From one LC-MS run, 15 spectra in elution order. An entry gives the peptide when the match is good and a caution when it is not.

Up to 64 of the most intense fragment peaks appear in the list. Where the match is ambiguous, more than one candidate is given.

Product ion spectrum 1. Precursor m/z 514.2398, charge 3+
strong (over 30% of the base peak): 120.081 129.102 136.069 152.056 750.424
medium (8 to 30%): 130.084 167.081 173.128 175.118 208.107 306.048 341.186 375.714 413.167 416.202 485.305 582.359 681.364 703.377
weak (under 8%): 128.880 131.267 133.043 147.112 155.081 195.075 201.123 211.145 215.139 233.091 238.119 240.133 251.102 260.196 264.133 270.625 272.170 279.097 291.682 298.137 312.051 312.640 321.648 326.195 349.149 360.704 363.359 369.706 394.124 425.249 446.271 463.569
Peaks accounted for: 147.112 y1 +K, 260.196 y2 +L, 485.305 y4 +PQ, 582.359 y5 +P, 291.682 y5++, 155.081 b2 +GP, 129.102 y1-H2O, 130.084 y1-NH3
Assignment: GPES(ph)PGEPQPPQLK (70%)

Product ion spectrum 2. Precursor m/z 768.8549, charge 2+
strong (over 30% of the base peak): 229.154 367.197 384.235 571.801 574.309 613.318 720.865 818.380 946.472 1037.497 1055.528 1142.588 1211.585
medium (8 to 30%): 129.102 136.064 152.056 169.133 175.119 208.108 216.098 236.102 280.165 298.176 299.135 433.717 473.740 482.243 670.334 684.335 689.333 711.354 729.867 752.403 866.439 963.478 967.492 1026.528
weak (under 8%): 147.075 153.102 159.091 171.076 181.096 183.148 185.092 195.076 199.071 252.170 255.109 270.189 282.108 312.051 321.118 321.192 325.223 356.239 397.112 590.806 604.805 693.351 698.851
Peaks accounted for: 229.154 y2 +PI, 270.189 b2 +RI, 384.235 b3 +N, 752.403 b7, 866.439 b9 +GG, 967.492 b10 +T, 298.176 y3-H3PO4, 1037.497 b11-NH3, 356.239 a3
Assignment: RINPPSSGGTSSS(ph)PI (55%)

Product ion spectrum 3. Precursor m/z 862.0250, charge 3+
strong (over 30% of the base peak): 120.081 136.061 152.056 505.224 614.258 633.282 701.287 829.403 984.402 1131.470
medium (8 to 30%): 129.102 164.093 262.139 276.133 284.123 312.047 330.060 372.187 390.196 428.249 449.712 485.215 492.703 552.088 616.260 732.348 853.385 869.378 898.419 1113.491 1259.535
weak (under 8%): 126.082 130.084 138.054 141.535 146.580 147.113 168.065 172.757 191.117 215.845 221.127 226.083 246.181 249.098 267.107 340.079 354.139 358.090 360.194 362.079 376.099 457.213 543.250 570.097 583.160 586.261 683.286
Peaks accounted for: 147.113 y1 +K, 262.139 y2 +D, 390.196 y3 +Q, 505.224 y4 +D, 633.282 y5 +Q, 732.348 y6 +V, 829.403 y7 +P, 485.215 b4, 614.258 b5 +E, 701.287 b6 +S, 869.378 b8 +PA, 984.402 b9 +D, 492.703 b9++, 1131.470 b10 +F, 1259.535 b11 +Q, 129.102 y1-H2O, 130.084 y1-NH3, 372.187 y3-H2O, 616.260 y5-NH3, 898.419 y8-H3PO4, 449.712 y8-H3PO4++, 191.117 a2, 586.261 a5, 249.098 internal EH-H2O, 267.107 internal EH, 276.133 internal FQ, 284.123 internal PAD, 354.139 internal HES, 120.081 imm. F
Assignment: AFEHESPADFQNSQS(ph)PVQDQDK (95%)
Intensity explained: 70% | Protein: RNA-binding protein 6 (RBM6, P78332) | Cleavage: one end was not made by the enzyme | Stretches of unproven order: A1-H4, P7-A8, N12-S15

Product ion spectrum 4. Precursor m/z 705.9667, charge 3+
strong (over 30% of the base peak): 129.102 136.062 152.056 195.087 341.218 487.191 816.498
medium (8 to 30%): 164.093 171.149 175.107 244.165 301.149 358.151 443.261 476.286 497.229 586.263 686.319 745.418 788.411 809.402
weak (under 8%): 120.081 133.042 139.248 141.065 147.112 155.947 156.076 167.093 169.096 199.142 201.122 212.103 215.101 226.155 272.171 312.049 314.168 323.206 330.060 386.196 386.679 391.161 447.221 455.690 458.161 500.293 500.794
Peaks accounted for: 175.107 y2 +GV, 447.221 y5 +QGS, 745.418 y8 +GKL, 195.087 b2 +GH, 358.151 b3 +Y, 487.191 b4 +E, 586.263 b5 +V, 301.149 y4-H2O, 167.093 a2
Assignment: GHYEVTGS(ph)DDETGKLQGSGV (50%) / GHYEVT(ph)GSDDETGKLQGSGV (25%) / GHYEVTGSDDET(ph)GKLQGSGV (15%)
Protein: Neuroblast differentiation-associated protein AHNAK (AHNAK, Q09666)

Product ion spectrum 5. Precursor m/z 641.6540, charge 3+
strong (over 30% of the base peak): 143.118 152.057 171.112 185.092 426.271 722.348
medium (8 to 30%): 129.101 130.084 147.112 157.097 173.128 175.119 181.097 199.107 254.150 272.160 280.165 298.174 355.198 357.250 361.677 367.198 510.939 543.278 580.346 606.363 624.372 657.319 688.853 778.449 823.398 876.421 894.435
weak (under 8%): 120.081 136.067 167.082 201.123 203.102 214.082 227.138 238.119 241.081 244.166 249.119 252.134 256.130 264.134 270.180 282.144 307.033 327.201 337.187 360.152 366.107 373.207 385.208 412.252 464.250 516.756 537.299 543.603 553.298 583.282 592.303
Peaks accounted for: 147.112 y1 +K, 357.250 y3 +PI, 722.348 y6 +PTS(ph), 361.677 y6++, 823.398 y7 +T, 894.435 y8 +A, 171.112 b2 +AV, 272.160 b3 +T, 373.207 b4 +T, 129.101 y1-H2O, 130.084 y1-NH3, 426.271 y4-H3PO4, 624.372 y6-H3PO4, 876.421 y8-H2O, 254.150 b3-H2O, 355.198 b4-H2O, 553.298 b6-H2O, 143.118 a2, 244.166 a3, 173.128 internal VT-CO, 181.097 internal TP-H2O, 185.092 internal TT-H2O, 199.107 internal TP, 201.123 internal VT, 203.102 internal TT, 280.165 internal PTV-H2O, 298.174 internal PTV, 360.152 internal SSGQ, 366.107 internal PTS(ph), 385.208 internal PTVS
Assignment: AVTTPTVSSGQATPTS(ph)PIK (95%)
Intensity explained: 69% | Protein: Protein phosphatase 1 regulatory subunit 12A (PPP1R12A, O14974) | Cleavage: one end was not made by the enzyme | Stretches of unproven order: A1-V2, P5-Q11, P14-S16, P17-I18

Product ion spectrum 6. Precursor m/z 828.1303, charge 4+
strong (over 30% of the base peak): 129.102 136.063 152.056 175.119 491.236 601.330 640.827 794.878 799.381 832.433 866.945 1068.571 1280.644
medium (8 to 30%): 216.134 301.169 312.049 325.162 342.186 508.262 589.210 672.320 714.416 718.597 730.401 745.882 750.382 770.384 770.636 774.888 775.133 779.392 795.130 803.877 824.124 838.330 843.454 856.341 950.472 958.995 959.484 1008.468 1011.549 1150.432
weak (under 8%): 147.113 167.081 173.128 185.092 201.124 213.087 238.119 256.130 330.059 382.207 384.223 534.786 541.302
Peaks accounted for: 175.119 y1 +R, 601.330 y5, 301.169 y5++, 714.416 y6 +L, 843.454 y7 +E, 1011.549 y9 +PA, 1068.571 y10 +G, 534.786 y10++, 1280.644 y12 +PD, 640.827 y12++, 832.433 y16++, 672.320 y19+++ +PSS(ph), 342.186 b3 +QGR, 866.945 y17-H3PO4++, 958.995 y19-H3PO4++, 325.162 b3-NH3, 508.262 b5-H3PO4, 589.210 b5-NH3, 1150.432 b10-NH3, 167.081 internal PS-H2O, 185.092 internal PS, 213.087 internal PD, 216.134 internal SK, 238.119 internal PAS-H2O, 256.130 internal PAS, 384.223 internal PASK
Assignment: QGRPS(ph)PTS(ph)PVKPSS(ph)PASKPDGPAELPLTDR (70%) / QGRPS(ph)PT(ph)SPVKPSS(ph)PASKPDGPAELPLTDR (5%)

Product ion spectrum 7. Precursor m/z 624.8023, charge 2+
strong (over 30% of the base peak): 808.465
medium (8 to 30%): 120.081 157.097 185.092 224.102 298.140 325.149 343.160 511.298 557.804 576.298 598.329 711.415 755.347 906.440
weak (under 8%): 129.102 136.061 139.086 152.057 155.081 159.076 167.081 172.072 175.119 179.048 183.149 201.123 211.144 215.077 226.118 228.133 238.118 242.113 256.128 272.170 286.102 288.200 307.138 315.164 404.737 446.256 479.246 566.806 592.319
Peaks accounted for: 175.119 y1 +R, 288.200 y2 +L, 906.440 y8, 185.092 b2 +SP, 242.113 b3 +G, 343.160 b4 +T, 511.298 y5-H3PO4, 598.329 y6-H3PO4, 711.415 y7-H3PO4, 808.465 y8-H3PO4, 404.737 y8-H3PO4++, 167.081 b2-H2O, 224.102 b3-H2O, 325.149 b4-H2O, 157.097 a2, 315.164 a4, 155.081 internal PG, 159.076 internal GT, 183.149 internal PL-CO, 201.123 internal LS, 211.144 internal PL, 238.118 internal PGT-H2O, 256.128 internal PGT
Assignment: SPGTPLSPGS(ph)LR (70%) / SPGTPLS(ph)PGSLR (25%)
Protein: Solute carrier organic anion transporter family member 4A1 (SLCO4A1, Q96BD0)

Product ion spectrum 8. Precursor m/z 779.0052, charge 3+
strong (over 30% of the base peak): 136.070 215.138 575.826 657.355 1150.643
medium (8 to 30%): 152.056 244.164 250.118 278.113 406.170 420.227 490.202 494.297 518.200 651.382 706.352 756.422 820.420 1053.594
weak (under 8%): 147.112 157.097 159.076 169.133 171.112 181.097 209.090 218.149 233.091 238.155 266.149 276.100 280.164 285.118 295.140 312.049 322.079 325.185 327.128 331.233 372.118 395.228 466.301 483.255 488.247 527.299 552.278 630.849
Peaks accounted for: 1053.594 y9, 527.299 y9++, 1150.643 y10 +P, 575.826 y10++, 657.355 y11++ +Y
Assignment: C(cam)T(ph)TFMHYYPSGEHKNLLR picked at isotope +1 (15%) / C(cam)TT(ph)FMHYYPSGEHKNLLR picked at isotope +1 (10%)

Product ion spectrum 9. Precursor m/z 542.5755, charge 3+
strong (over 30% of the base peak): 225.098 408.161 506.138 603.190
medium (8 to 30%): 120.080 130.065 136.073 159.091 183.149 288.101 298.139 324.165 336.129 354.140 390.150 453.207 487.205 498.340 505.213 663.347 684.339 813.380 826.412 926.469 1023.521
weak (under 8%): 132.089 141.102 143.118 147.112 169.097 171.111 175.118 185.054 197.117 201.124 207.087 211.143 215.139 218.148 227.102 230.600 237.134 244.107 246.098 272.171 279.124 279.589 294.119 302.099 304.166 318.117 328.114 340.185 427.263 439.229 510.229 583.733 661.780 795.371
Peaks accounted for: 304.166 y2 +WV, 684.339 y6, 813.380 y7 +E, 926.469 y8 +L, 1023.521 y9 +P, 225.098 b2 +HS, 506.138 b4 +S(ph)N, 603.190 b5 +P, 302.099 b5++, 583.733 b10++, 661.780 b12++ +VG, 795.371 y7-H2O, 207.087 b2-H2O, 294.119 b3-H3PO4, 408.161 b4-H3PO4, 505.213 b5-H3PO4, 183.149 internal PL-CO, 211.143 internal PL, 237.134 internal HV, 244.107 internal GW, 324.165 internal SHV, 336.129 internal ESH-H2O, 340.185 internal PLE, 354.140 internal ESH, 453.207 internal ESHV, 663.347 internal PLESHV, 159.091 imm. W
Assignment: HSS(ph)NPPLESHVGWV (80%) / HS(ph)SNPPLESHVGWV (20%)
Protein: La-related protein 1 (LARP1, Q6PKG0)

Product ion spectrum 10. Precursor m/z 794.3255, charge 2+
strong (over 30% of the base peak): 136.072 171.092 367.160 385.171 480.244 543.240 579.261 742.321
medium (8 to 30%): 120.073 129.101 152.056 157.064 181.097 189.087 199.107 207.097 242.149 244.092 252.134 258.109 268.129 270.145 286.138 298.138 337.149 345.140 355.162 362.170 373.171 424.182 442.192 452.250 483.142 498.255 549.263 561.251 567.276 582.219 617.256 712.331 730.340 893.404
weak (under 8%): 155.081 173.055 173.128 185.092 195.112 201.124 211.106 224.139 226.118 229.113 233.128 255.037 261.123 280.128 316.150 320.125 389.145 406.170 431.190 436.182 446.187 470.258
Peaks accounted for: 207.097 y2 +ST, 579.261 y6, 742.321 y7 +Y, 255.037 b2 +SS(ph), 483.142 b4 +LD, 189.087 y2-H2O, 561.251 y6-H2O, 270.145 b3-H3PO4, 385.171 b4-H3PO4, 498.255 b5-H3PO4, 268.129 internal PTS-H2O, 286.138 internal PTS, 298.138 internal DLS-H2O, 316.150 internal DLS, 362.170 internal YPT, 373.171 internal PTSS, 424.182 internal YYP
Assignment: SS(ph)LDLSYYPTSSST (50%) / S(ph)SLDLSYYPTSSST (45%)
Protein: Emerin (EMD, P50402)

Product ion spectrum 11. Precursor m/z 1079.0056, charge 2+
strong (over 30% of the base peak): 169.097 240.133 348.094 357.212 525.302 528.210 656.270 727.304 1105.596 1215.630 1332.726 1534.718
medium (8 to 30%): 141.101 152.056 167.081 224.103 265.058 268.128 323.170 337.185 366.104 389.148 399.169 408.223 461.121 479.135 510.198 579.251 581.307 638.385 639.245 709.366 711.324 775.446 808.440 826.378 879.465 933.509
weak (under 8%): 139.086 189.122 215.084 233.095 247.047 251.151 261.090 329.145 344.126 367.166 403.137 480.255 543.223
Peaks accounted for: 189.122 y2 +AV, 357.212 y4 +PA, 525.302 y6 +PA, 638.385 y7 +L, 775.446 y8 +H, 933.509 y10 +SA, 1105.596 y12 +TA, 1332.726 y14 +VQ, 265.058 b2 +S(ph)P, 366.104 b3 +T, 167.081 b2-H3PO4, 247.047 b2-H2O, 268.128 b3-H3PO4, 348.094 b3-H2O, 399.169 b4-H3PO4, 479.135 b4-H2O, 528.210 b5-H3PO4, 656.270 b6-H3PO4, 727.304 b7-H3PO4, 826.378 b8-H3PO4, 711.324 b14-H3PO4++, 1534.718 b15-H3PO4, 141.101 internal PA-CO, 169.097 internal PA, 215.084 internal TM-H2O, 233.095 internal TM, 240.133 internal APA, 251.151 internal HL, 261.090 internal ME, 329.145 internal EQA, 337.185 internal PAPA, 389.148 internal MEQ, 408.223 internal PAPAA
Assignment: S(ph)PTMEQAVQTASAHLPAPAAV (99%)
Intensity explained: 79% | Protein: Protein LSM14 homolog A (LSM14A, Q8ND56) | Cleavage: one end was not made by the enzyme | Stretches of unproven order: S1-P2, M4-A7, V8-Q9, T10-A11, S12-A13, P16-A17, P18-A19, A20-V21

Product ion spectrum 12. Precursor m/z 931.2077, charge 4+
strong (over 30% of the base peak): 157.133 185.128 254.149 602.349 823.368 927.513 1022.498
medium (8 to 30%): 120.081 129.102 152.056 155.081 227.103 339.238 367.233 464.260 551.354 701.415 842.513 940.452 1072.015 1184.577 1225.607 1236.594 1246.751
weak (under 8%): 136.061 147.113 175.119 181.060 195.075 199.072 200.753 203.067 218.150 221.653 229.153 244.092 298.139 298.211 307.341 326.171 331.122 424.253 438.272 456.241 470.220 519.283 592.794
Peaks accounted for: 147.113 y1 +K, 218.150 y2 +A, 602.349 y6, 701.415 y7 +V, 927.513 y9 +PE, 464.260 y9++, 185.128 b2 +AI, 298.211 b3 +L, 551.354 b6 +PGV, 129.102 y1-H2O, 519.283 y10-H2O++, 1022.498 y18-H3PO4++, 157.133 a2, 155.081 internal PG, 227.103 internal PE, 244.092 internal NE, 254.149 internal PGV, 326.171 internal PEV, 331.122 internal SNE, 367.233 internal LPGV, 424.253 internal PGVLG, 456.241 internal PSSLA, 120.081 imm. F
Assignment: AILPGVLGSETLSNEVFQES(ph)EEEKQPEVPSSLAK (80%)

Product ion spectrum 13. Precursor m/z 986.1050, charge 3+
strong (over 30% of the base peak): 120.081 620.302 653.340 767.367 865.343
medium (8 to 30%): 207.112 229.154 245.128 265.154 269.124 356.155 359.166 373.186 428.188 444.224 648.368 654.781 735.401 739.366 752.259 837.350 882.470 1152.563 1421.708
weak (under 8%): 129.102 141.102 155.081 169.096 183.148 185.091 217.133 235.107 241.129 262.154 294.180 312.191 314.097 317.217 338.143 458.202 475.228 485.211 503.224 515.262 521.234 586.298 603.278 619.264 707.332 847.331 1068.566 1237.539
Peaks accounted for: 265.154 y2 +FV, 620.302 y6, 707.332 y7 +S, 359.166 b3 +RSD, 752.259 b6 +S(ph)PE, 865.343 b7 +I, 619.264 b10++ +PFQ, 654.781 b11++ +A, 603.278 y6-NH3, 428.188 b4-H3PO4, 767.367 b7-H3PO4, 847.331 b7-H2O, 837.350 a7, 155.081 internal GP, 185.091 internal PS, 207.112 internal SF-CO, 217.133 internal PF-CO, 235.107 internal SF, 245.128 internal PF, 269.124 internal PGN, 356.155 internal SPGN, 373.186 internal PFQ, 444.224 internal PFQA, 503.224 internal PGNSF, 515.262 internal PFQAA, 586.298 internal PFQAAA, 120.081 imm. F
Assignment: RSDS(ph)PEIPFQAAAGPSDGLDASSPGNSFV (85%)
Intensity explained: 70% | Protein: TP53-binding protein 1 (TP53BP1, Q12888) | Cleavage: one end was not made by the enzyme | Stretches of unproven order: R1-D3, S4-E6, P8-Q10, A12-S22, P24-S27, F28-V29

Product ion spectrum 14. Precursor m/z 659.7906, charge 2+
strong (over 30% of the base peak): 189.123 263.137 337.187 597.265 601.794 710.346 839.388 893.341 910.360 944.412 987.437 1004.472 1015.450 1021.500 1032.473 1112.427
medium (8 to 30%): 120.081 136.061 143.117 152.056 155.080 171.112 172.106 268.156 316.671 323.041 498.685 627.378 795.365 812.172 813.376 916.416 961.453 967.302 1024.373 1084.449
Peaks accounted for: 916.416 y7, 987.437 y8 +A, 910.360 b8, 893.341 b8-NH3, 120.081 imm. F
Assignment: MEAAVQLS(ph)FDK (30%)

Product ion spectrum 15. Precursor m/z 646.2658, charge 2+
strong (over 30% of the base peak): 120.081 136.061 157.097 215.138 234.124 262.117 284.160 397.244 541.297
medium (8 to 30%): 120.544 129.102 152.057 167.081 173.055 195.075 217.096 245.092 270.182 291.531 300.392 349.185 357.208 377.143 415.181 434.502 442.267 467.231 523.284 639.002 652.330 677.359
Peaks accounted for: 215.138 y2 +PV, 262.117 b2 +NF, 377.143 b3 +D, 284.160 y3-H3PO4, 397.244 y4-H3PO4, 541.297 y6-H3PO4, 245.092 b2-NH3, 234.124 a2, 120.081 imm. F
Assignment: NFDFEGSLS(ph)PV (65%)

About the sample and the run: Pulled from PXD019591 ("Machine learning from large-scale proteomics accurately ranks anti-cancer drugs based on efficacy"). Sample source (organism): Homo sapiens. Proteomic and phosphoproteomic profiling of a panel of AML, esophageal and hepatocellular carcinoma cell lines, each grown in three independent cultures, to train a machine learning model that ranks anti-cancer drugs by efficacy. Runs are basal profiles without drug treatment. Sample conditions: material: cancer cell line. The protease here was trypsin. Mass spectrometer: Q Exactive Plus.